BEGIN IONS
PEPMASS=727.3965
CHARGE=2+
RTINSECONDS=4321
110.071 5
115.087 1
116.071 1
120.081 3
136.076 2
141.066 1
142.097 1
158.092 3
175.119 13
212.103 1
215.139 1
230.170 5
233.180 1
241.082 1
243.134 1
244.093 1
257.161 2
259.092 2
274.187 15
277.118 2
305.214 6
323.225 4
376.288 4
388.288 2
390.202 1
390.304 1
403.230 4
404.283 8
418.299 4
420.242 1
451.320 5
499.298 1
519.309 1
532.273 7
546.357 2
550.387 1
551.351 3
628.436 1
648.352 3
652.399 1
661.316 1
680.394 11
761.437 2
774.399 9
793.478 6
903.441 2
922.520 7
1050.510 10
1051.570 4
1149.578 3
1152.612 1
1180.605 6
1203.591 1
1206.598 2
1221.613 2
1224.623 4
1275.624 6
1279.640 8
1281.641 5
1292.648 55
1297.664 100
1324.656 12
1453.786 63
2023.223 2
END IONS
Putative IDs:
#1 (+304.21)-VFELEEEVR: confident, 99%
Molecular formula: C59[13C]7H105N13[15N]2O21
Matched intensity: 43%
Backbone bonds with an ion: 8 of 8
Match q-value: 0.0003
Species: Rattus norvegicus
Precursor neutral mass: 1452.778 Da
Stretches of unproven order: none
Fragment ions:
| m/z | ion |
|---|---|
| 120.081 | imm. F |
| 158.092 | y1-17 |
| 175.119 | y1 |
| 257.161 | y2-17 |
| 274.187 | y2 |
| 305.214 | whole tag |
| 376.288 | a1 |
| 390.202 | int(FEL) |
| 403.230 | y3 |
| 404.283 | b1 |
| 532.273 | y4 |
| 551.351 | b2 |
| 652.399 | a3 |
| 661.316 | y5 |
| 680.394 | b3 |
| 774.399 | y6 |
| 793.478 | b4 |
| 903.441 | y7 |
| 922.520 | b5 |
| 1050.510 | y8 |
| 1051.570 | b6 |
| 1152.612 | a7 |
| 1180.605 | b7 |
| 1453.786 | precursor |

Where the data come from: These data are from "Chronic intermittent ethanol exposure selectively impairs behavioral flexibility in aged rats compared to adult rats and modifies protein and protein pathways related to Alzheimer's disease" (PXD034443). Organism: Rattus norvegicus. Sample conditions: material: hippocampus; time: young adult (8 weeks old at start); tmt mix: ethanol gavage and water gavage rats; fraction: 15. For digestion, trypsin was used. The peptides were measured on Q Exactive HF.